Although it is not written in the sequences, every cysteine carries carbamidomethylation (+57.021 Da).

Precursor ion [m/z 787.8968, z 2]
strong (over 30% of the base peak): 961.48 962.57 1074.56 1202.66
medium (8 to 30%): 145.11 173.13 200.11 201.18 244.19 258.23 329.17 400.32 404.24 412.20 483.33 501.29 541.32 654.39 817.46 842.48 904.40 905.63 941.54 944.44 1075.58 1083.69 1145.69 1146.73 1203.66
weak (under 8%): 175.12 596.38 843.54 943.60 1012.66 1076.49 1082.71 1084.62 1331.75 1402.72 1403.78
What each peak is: 175.12 = y1; 404.24 = y4; 541.32 = y5; 654.39 = y6; 817.46 = y7; 904.40 = y8; 961.48 = y9; 1074.56 = y10; 1145.69 = y11; 1202.66 = y12; 1331.75 = y13; 1402.72 = y14; 173.13 = b2; 244.19 = b3; 501.29 = b6; 943.60 = y9-18; 944.44 = y9-17; 412.20 = b5-18; 483.33 = b6-18; 596.38 = b7-18; 145.11 = a2; 962.57 = y9 iso1; 1075.58 = y10 iso1; 1146.73 = y11 iso1; 1203.66 = y12 iso1; 1403.78 = y14 iso1
Likeliest peptide: TAAEGAIGSYIHTGAR (prob. 99%)
Modified residues: none
Theoretical neutral mass: 1573.7849 Da
Intensity explained: 80%
Bond coverage: 12 of 15
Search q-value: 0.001
Neutral mass: 1573.779 Da

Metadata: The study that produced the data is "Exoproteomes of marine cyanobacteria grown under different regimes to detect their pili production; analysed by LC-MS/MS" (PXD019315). The origin of the sample is Synechococcus sp. The study asks whether a type IV pilus helps marine picocyanobacteria stay suspended in the water column. Exoproteomes and cellular proteomes of wild-type Synechococcus sp. WH7803 were compared with a pili deletion mutant grown in ASW medium under optimal conditions. Sample conditions: strain: WH7803; genotype: wild type; medium: ASW medium. Protein cleavage by trypsin. Instrument = Orbitrap Fusion; fragmentation = HCD. The fragment scans are low resolution (about ±0.5 m/z).